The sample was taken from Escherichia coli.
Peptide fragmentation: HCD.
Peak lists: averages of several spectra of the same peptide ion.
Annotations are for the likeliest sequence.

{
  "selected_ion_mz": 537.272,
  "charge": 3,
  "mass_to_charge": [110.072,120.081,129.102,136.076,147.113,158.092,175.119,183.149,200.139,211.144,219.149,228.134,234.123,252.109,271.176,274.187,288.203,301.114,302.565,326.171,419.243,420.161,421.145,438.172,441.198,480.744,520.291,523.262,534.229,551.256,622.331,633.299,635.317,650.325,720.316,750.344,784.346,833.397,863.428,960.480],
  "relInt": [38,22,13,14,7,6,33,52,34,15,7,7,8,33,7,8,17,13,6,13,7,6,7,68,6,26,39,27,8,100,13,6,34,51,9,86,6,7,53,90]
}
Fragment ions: 175.119 [y1 +R], 288.203 [y2 +L], 419.243 [y3 +M], 520.291 [y4 +T], 635.317 [y5 +D], 750.344 [y6 +D], 863.428 [y7 +L], 960.480 [y8 +P], 480.744 [y8^2], 252.109 [b2 +HN], 438.172 [b4 +GE], 551.256 [b5 +I], 650.325 [b6 +V], 158.092 [y1-NH3], 271.176 [y2-NH3], 420.161 [b4-H2O], 421.145 [b4-NH3], 534.229 [b5-NH3], 633.299 [b6-NH3], 523.262 [a5], 622.331 [a6], 183.149 [internal PL-CO], 211.144 [internal PL], 301.114 [internal NGE], 326.171 [internal PLD], 441.198 [internal PLDD], 110.072 [imm H]
Peptide call: HNGEIVPLDDTMLR
ID confidence: 0.99
Modified residues: none; Theoretical neutral mass: 1608.7930 Da; Share of listed intensity explained: 85%; Bond coverage: 11 of 13; Stretches of unproven order: H1-N2, G3-E4